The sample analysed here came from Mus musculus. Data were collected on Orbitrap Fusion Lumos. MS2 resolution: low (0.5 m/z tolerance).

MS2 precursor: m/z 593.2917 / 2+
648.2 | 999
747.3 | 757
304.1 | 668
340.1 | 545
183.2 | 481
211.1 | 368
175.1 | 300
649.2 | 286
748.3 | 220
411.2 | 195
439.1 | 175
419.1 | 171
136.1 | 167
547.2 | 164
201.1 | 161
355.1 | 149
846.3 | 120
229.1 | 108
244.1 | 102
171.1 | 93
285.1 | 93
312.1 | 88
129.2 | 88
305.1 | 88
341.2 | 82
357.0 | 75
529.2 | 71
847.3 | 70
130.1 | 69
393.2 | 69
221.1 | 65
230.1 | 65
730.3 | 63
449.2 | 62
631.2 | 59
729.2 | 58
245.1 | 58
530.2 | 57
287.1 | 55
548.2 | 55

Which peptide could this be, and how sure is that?
* [-17.0265]-QVEVVTQDER, 99%

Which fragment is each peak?
ion	m/z
y1 +R	175.1
y2 +E	304.1
y3 +D	419.1
y4 +Q	547.2
y5 +T	648.2
y6 +V	747.3
y7 +V	846.3
b2 +[-17.0265]-QV	211.1
b3 +E	340.1
b4 +V	439.1
y2-NH3	287.1
y4-H2O	529.2
y5-NH3	631.2
y6-H2O	729.2
y6-NH3	730.3
a2	183.2
a3	312.1
a4	411.2
y4 M+1	548.2
y5 M+1	649.2
y6 M+1	748.3
y7 M+1	847.3